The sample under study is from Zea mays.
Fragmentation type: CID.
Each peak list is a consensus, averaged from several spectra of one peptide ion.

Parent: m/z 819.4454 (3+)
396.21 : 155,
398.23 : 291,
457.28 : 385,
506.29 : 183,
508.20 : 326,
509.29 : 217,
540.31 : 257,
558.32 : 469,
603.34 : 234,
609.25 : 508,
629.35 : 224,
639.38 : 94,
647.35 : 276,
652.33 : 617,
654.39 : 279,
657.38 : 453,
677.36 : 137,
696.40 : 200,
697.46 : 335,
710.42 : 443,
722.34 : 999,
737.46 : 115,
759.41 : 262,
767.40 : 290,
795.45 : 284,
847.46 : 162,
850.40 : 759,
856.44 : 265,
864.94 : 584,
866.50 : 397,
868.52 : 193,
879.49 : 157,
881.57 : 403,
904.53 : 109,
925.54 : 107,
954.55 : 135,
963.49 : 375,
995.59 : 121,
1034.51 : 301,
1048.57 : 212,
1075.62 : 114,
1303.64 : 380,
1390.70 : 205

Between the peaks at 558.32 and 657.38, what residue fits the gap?
The difference is 99.06, which corresponds to valine (V), residue mass 99.07.

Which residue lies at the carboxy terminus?
The residue is arginine (R).

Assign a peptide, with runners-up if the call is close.
SLPFLVAPAVASPTAALQLTSMDR, confident, 99%

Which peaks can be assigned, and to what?
internal PFLV 457.28 | y4 508.20 | b5-H2O 540.31 | b5 558.32 | y5 609.25 | b6-H2O 639.38 | y12^2 652.33 | b6 657.38 | b7-H2O 710.42 | y6 722.34 | y7 850.40 | y17-NH3^2 856.44 | y17^2 864.94 | y8 963.49 | b10 995.59 | y9 1034.51 | y12 1303.64 | y13 1390.70

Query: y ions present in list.
y4, y5, y6, y7, y8, y9, y12, y13 and y17.

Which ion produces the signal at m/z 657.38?
The peak at m/z 657.38 is assigned to b6, which represents the first 6 residues (SLPFLV), charge 1+.

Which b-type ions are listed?
b5, b6 and b10.

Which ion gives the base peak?
The peak at m/z 722.34 is assigned to y6, which represents the last 6 residues (LTSMDR), charge 1+.